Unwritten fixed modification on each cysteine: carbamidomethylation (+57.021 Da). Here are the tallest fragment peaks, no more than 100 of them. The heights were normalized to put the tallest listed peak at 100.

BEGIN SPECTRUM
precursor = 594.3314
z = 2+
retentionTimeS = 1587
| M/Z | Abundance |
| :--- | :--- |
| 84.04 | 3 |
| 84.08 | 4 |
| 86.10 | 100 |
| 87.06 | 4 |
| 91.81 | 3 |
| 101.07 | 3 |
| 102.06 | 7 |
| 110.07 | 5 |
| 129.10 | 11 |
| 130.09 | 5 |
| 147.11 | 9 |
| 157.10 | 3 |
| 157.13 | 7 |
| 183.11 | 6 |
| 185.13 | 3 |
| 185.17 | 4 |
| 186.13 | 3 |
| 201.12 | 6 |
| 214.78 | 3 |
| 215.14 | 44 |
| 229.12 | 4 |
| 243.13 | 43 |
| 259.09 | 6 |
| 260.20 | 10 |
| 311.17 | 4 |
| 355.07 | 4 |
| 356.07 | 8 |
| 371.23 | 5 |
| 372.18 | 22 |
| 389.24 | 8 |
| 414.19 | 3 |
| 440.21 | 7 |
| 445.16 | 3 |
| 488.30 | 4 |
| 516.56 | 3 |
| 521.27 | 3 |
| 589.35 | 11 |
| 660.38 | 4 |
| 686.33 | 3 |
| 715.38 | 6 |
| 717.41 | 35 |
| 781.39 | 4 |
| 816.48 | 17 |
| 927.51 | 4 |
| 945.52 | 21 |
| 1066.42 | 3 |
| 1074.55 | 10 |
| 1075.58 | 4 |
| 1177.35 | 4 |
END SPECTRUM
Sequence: IEEVGATVELK (99%)
PTMs: none; Matched intensity: 79%; Backbone bonds with an ion: 9 of 10; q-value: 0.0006; Protein: Large ribosomal subunit protein bL12 (rplL, E6MHS8); Taxon: Pseudoramibacter alactolyticus; Order taken from the database: I1-E2
Assigned peaks: 84.04 = immonium E-H2O; 84.08 = immonium K-NH3; 86.10 = immonium L/I; 102.06 = immonium E; 129.10 = y(1)-H2O+; 130.09 = y(1)-NH3+; 147.11 = y(1)+; 157.10 = internal VG; 183.11 = internal TV-H2O; 201.12 = internal TV; 215.14 = a(2)+; 229.12 = internal EV; 243.13 = b(2)+; 259.09 = internal EE; 260.20 = y(2)+; 371.23 = y(3)-H2O+; 372.18 = b(3)+; 389.24 = y(3)+; 488.30 = y(4)+; 589.35 = y(5)+; 660.38 = y(6)+; 717.41 = y(7)+; 816.48 = y(8)+; 927.51 = y(9)-H2O+; 945.52 = y(9)+

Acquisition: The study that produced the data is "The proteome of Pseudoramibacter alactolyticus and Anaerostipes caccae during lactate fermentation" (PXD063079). Species in the dataset: Anaerostipes caccae and Pseudoramibacter alactolyticus. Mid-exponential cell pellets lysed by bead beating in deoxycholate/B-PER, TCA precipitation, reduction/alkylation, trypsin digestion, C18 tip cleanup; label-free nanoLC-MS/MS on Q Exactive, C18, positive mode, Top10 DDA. The sample: material: cells; time: mid-exponential phase. Digest: trypsin. Mass spectrometer Q Exactive, fragmentation HCD.